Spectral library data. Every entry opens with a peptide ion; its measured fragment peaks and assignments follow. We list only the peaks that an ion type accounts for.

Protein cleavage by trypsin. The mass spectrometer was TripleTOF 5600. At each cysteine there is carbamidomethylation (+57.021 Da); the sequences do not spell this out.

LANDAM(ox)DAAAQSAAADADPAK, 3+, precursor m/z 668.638
147.110 : 5% y1
200.100 : 6% AQ internal
218.150 : 6% y2
258.111 : 8% DAA internal
301.116 : 8% AND internal
315.203 : 70% y3
329.150 : 8% DAAA internal
334.106 : 9% DAM(ox) internal
414.197 : 5% b4
430.232 : 14% y4
467.235 : 6% b5-H2O
501.258 : 10% y5
616.291 : 36% y6
632.261 : 9% b6
662.635 : 10% precursor-H2O^3
687.334 : 59% y7
729.277 : 6% b7-H2O
747.287 : 13% b7
758.367 : 100% y8
801.289 : 8% b8-NH3
818.337 : 8% b8
829.399 : 21% y9
871.347 : 5% b9-H2O
872.329 : 11% b9-NH3
889.374 : 29% b9
898.422 : 6% y10-H2O
916.431 : 33% y10
960.408 : 28% b10
1044.492 : 8% y11
1088.470 : 9% b11
1157.497 : 25% b12-H2O
1175.497 : 19% b12
1228.522 : 31% b13-H2O
1317.572 : 22% b14
Match confidence: 99%

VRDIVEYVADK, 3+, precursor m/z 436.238
102.055 : 7% immonium E
120.081 : 20% b2-NH3^2
129.101 : 14% y1-H2O
130.085 : 16% y1-NH3
136.074 : 32% immonium Y
147.109 : 13% y1
239.152 : 17% b2-NH3
245.110 : 8% y2-NH3
256.172 : 13% b2
262.141 : 16% y2
293.107 : 8% EY internal
298.146 : 8% y5^2
333.174 : 48% y3
354.177 : 16% b3-NH3
371.204 : 100% b3
432.252 : 15% y4
456.284 : 16% a4
467.262 : 6% b4-NH3
484.290 : 80% b4
555.352 : 12% a5
556.363 : 9% a5 M+1
583.353 : 24% b5
595.300 : 31% y5
595.324 : 12% y10-H2O^2
684.398 : 26% a6
706.344 : 13% y6-H2O
712.387 : 29% b6
724.361 : 16% y6
875.445 : 13% b7
Match confidence: 99%

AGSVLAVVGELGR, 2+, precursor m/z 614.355
198.086 : 14% b3-H2O
287.169 : 15% a4
297.150 : 19% b4-H2O
315.172 : 14% b4
345.225 : 11% y3
365.223 : 9% y7^2
400.258 : 17% a5
410.237 : 16% b5-H2O
428.250 : 28% b5
456.244 : 12% y4-H2O
474.268 : 16% y4
481.288 : 9% b6-H2O
499.285 : 20% b6
531.292 : 100% y5
580.343 : 12% b7-H2O
598.361 : 24% b7
630.367 : 36% y6
697.415 : 19% b8
729.423 : 48% y7
754.454 : 7% b9
800.461 : 84% y8
865.482 : 5% b10-H2O
883.479 : 9% b10
896.508 : 5% y9-NH3
913.535 : 26% y9
914.549 : 5% y9 M+1
996.594 : 5% b11
1012.610 : 5% y10
Match confidence: 99%